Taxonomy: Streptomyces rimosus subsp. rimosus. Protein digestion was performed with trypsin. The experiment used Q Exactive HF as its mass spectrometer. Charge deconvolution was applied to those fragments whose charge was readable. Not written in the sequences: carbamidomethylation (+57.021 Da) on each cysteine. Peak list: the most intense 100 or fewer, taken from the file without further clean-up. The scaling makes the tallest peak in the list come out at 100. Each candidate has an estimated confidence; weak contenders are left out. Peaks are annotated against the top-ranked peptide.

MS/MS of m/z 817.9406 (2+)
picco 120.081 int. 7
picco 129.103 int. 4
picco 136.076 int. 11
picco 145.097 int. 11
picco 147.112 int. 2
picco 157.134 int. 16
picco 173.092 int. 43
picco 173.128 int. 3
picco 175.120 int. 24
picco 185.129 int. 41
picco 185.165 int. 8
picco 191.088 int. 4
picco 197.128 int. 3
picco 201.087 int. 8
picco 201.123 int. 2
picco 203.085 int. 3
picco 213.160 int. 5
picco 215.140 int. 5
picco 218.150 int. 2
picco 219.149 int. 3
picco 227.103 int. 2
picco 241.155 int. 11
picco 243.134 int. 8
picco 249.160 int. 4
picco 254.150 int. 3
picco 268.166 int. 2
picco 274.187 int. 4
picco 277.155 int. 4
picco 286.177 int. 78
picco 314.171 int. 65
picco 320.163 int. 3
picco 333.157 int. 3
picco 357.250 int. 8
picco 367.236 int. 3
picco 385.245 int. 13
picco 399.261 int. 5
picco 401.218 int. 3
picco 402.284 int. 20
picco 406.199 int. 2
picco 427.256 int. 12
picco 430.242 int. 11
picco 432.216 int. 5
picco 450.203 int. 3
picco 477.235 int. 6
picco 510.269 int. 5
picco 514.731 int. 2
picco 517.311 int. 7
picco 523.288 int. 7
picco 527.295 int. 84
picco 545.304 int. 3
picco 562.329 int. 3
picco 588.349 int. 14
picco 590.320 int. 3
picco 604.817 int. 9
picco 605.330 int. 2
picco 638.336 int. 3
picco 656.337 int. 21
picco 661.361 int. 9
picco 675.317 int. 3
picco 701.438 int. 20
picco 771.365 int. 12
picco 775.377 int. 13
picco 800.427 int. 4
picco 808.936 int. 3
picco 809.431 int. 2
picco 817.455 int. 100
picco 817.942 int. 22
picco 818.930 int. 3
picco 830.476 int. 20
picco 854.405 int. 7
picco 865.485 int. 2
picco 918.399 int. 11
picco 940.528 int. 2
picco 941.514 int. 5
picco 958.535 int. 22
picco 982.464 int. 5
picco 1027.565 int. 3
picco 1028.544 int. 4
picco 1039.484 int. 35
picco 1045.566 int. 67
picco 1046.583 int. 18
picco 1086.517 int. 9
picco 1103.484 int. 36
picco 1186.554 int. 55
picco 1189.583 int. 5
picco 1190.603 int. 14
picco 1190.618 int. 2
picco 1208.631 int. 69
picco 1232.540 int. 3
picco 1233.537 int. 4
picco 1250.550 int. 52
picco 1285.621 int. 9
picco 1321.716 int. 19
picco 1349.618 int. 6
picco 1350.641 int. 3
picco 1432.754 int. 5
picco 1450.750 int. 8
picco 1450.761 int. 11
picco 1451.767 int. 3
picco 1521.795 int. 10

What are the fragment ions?
m/z 175.120: y1 +R
m/z 274.187: y2 +V
m/z 402.284: y3 +K
m/z 517.311: y4 +D
m/z 588.349: y5 +A
m/z 701.438: y6 +L
m/z 830.476: y7 +E
m/z 958.535: y8 +Q
m/z 1045.566: y9 +S
m/z 523.288: y9 2+
m/z 1208.631: y10 +Y
m/z 604.817: y10 2+
m/z 1321.716: y11 +L
m/z 661.361: y11 2+
m/z 1450.750: y12 +E
m/z 1521.795: y13 +A
m/z 185.129: b2 +LA
m/z 314.171: b3 +E
m/z 427.256: b4 +L
m/z 590.320: b5 +Y
m/z 940.528: y8-H2O
m/z 941.514: y8-NH3
m/z 1027.565: y9-H2O
m/z 1028.544: y9-NH3
m/z 1190.618: y10-H2O
m/z 1432.754: y12-H2O
m/z 157.134: a2
m/z 286.177: a3
m/z 399.261: a4
m/z 562.329: a5
m/z 808.936: precursor-H2O 2+
m/z 817.942: precursor 2+
m/z 173.092: int. AE-CO
m/z 201.087: int. AE
m/z 215.140: int. EL-CO
m/z 243.134: int. EL
m/z 249.160: int. LY-CO
m/z 277.155: int. LY
m/z 406.199: int. ELY
m/z 477.235: int. AELY
m/z 136.076: imm. Y
m/z 809.431: precursor-H2O 2+ M+1

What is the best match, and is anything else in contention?
LAELYSQELADKVR
Match probability: 99%